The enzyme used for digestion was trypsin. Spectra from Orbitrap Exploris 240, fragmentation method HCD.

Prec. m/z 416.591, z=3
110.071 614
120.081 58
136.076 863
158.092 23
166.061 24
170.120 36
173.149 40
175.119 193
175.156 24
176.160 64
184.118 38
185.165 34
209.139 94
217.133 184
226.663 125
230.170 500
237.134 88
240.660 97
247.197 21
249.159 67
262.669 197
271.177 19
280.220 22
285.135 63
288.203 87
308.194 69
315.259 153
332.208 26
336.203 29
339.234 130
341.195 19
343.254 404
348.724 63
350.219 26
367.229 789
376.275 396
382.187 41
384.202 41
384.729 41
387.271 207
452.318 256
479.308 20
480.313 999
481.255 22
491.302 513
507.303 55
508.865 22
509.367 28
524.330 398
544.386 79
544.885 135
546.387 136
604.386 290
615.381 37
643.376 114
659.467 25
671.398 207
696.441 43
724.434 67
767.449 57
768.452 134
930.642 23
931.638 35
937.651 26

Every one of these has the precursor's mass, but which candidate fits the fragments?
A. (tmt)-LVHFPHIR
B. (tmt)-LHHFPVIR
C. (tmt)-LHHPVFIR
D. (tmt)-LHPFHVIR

Option D, (tmt)-LHPFHVIR.

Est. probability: 99%
Interpreted peaks: y1 at 175.119, y2 at 288.203, y3 at 387.271, y4 at 524.330, y4++ at 262.669, y5 at 671.398, y5++ at 336.203, y6 at 768.452, y6++ at 384.729, b1 at 343.254, b2 at 480.313, b2++ at 240.660, b4 at 724.434, y1-NH3 at 158.092, y2-NH3 at 271.177, y4-NH3 at 507.303, a1 at 315.259, a2 at 452.318, a4 at 696.441, HV-CO internal at 209.139, HV internal at 237.134, FH internal at 285.135, HVI internal at 350.219, HPF internal at 382.187, FHV internal at 384.202, PFHV internal at 481.255, imm H at 110.071, imm F at 120.081, cleaved tag at 230.170